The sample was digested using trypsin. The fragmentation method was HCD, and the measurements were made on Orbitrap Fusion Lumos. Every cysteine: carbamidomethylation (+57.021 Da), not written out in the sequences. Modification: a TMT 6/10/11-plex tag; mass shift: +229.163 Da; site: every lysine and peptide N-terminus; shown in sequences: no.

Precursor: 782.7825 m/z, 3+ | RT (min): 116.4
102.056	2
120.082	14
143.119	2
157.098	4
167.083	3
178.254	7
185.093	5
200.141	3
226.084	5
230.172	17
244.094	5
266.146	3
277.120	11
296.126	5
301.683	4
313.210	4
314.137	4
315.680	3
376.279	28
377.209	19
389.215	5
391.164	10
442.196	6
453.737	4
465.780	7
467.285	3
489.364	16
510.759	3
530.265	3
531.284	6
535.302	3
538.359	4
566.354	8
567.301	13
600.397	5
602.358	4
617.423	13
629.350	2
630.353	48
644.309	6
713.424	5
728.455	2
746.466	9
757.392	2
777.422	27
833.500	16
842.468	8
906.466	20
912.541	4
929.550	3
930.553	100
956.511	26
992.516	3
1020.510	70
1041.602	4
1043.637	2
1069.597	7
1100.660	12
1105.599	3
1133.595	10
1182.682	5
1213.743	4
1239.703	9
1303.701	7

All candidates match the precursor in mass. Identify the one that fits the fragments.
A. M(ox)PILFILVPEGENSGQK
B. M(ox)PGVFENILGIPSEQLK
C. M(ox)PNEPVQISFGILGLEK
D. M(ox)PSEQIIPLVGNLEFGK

(B)
Matched ions (b and y): 2 for A, 18 for B, 2 for C and 2 for D.

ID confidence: very high
Peak assignments: 102.056 -> E immonium, 120.082 -> F immonium, 157.098 -> internal-GV, 167.083 -> internal-PS-H2O, 185.093 -> internal-PS, 226.084 -> internal-EN-H2O, 230.172 -> intact tag, 244.094 -> internal-EN, 277.120 -> internal-FE, 296.126 -> internal-PSE-H2O, 314.137 -> internal-PSE, 376.279 -> y(1), 377.209 -> b(1), 391.164 -> internal-FEN, 442.196 -> internal-PSEQ, 465.780 -> y(6)(2+), 467.285 -> b(3)-CH4SO, 489.364 -> y(2), 530.265 -> internal-PGVFE, 531.284 -> b(3), 566.354 -> b(4)-CH4SO, 600.397 -> y(3)-NH3, 602.358 -> a(4), 617.423 -> y(3), 630.353 -> b(4), 644.309 -> internal-PGVFEN, 713.424 -> b(5)-CH4SO, 728.455 -> y(4)-H2O, 746.466 -> y(4), 777.422 -> b(5), 833.500 -> y(5), 842.468 -> b(6)-CH4SO, 906.466 -> b(6), 912.541 -> y(6)-H2O, 930.553 -> y(6), 956.511 -> b(7)-CH4SO, 992.516 -> a(7), 1020.510 -> b(7), 1043.637 -> y(7), 1069.597 -> b(8)-CH4SO, 1100.660 -> y(8), 1105.599 -> a(8), 1133.595 -> b(8), 1182.682 -> b(9)-CH4SO, 1213.743 -> y(9), 1239.703 -> b(10)-CH4SO, 1303.701 -> b(10)